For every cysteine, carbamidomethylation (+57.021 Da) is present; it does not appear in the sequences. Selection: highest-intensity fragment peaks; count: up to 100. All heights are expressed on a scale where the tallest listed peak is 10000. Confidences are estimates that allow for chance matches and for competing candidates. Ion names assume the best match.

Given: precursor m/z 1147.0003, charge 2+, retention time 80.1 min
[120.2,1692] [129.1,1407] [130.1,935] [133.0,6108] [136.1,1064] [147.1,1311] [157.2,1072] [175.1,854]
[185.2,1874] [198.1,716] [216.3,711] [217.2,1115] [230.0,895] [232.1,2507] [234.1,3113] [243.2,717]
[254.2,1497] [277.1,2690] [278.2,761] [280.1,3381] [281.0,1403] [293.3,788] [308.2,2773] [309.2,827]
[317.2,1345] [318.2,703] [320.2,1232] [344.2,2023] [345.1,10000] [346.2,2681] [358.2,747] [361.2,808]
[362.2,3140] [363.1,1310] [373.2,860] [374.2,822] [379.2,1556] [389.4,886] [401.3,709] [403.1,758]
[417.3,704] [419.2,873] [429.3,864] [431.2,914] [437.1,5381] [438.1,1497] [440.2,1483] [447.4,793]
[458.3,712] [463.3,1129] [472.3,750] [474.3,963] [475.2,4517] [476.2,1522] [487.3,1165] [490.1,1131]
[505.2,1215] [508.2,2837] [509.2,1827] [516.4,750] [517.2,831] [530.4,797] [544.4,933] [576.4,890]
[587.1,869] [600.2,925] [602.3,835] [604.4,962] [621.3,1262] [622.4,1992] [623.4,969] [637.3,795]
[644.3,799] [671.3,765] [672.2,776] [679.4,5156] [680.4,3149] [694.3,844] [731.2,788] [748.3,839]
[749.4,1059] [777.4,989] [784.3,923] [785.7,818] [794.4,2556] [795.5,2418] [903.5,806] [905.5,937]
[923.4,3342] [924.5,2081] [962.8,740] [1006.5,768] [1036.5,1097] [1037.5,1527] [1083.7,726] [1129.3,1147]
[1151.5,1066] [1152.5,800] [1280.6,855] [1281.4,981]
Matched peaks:
- y1 +K, 147.1
- y2 +S, 234.1
- y3 +Q, 362.2
- y4 +L, 475.2
- y5 +F, 622.4
- y6 +G, 679.4
- y7 +D, 794.4
- y8 +E, 923.4
- y9 +I, 1036.5
- y10 +D, 1151.5
- y10^2, 576.4
- y11 +E, 1280.6
- b2 +IA, 185.2
- b3 +C, 345.1
- b5 +FE, 621.3
- b6 +Y, 784.3
- y1-H2O, 129.1
- y2-NH3, 217.2
- y3-H2O, 344.2
- y4-NH3, 458.3
- y5-H2O, 604.4
- y7-NH3, 777.4
- b4-H2O, 474.3
- a3, 317.2
- F immonium, 120.2
- Y immonium, 136.1
- y4 13C, 476.2
- y5 13C, 623.4
- y8 13C, 924.5
- y10 13C, 1152.5
Peptide: IACFEYNDEDIEDGFLQSK (0.99)
PTMs: only the fixed ones; Error: -1.4 ppm; Cleavages seen: 15 of 18; Organism: Salmonella phage; Observed mass: 2291.986 Da; Order not fixed by the main ion series: I1-A2, F4-E5, N7-D8

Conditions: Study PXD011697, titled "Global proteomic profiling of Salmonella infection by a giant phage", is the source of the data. Biological source: Salmonella phage SPN3US. Experimental condition: material: cells; medium: M9CA medium with glucose. Peptides were produced with trypsin as the protease. Tandem mass spectra were obtained on Orbitrap Fusion Lumos. MS2 resolution: low (0.5 m/z tolerance).